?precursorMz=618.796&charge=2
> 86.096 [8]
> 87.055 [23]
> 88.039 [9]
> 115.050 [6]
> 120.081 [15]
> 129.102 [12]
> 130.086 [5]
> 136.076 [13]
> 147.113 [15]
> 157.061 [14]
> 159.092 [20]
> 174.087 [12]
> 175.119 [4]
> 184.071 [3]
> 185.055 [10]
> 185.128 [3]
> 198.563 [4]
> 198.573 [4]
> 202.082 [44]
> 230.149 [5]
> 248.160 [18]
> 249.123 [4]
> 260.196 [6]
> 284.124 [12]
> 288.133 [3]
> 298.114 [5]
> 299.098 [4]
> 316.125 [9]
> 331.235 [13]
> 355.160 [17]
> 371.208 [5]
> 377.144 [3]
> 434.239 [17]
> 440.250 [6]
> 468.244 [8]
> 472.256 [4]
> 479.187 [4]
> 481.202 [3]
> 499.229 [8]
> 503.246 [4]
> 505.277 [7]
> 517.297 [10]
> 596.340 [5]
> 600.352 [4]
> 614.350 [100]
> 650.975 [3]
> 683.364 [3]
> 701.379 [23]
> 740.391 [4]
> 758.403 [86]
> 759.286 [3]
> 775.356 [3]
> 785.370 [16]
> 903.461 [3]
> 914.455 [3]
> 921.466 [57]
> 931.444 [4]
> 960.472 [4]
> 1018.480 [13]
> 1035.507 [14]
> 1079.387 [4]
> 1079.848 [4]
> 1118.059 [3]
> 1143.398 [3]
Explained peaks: 147.113 [y1+], 260.196 [y2+], 331.235 [y3+], 517.297 [y5+], 614.350 [y6+], 701.379 [y7+], 758.403 [y8+], 921.466 [y9+], 1035.507 [y10+], 202.082 [b2+], 316.125 [b3+], 479.187 [b4+], 129.102 [y1-H2O+], 130.086 [y1-NH3+], 596.340 [y6-H2O+], 683.364 [y7-H2O+], 740.391 [y8-H2O+], 903.461 [y9-H2O+], 1018.480 [y10-NH3+], 184.071 [b2-H2O+], 185.055 [b2-NH3+], 298.114 [b3-H2O+], 299.098 [b3-NH3+], 87.055 [a1+], 174.087 [a2+], 288.133 [a3+], 185.128 [internal AL], 284.124 [internal PGE], 355.160 [internal PGEA], 468.244 [internal PGEAL], 86.096 [imm L/I], 136.076 [imm Y]
Putative peptide: NSNYGSPGEALK
Match probability: 99%
Other possibilities: none in contention
Modifications: none | Chemical formula: C52H81N15O20 | Calculated mass: 1235.5782 Da | Share of listed intensity explained: 72% | Bonds covered: 9 of 11 | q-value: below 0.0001 | Observed mass: 1235.577 Da

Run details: Derived from Schistosoma mansoni. Proteins were proteolysed with trypsin. Acquisition instrument: Q Exactive HF.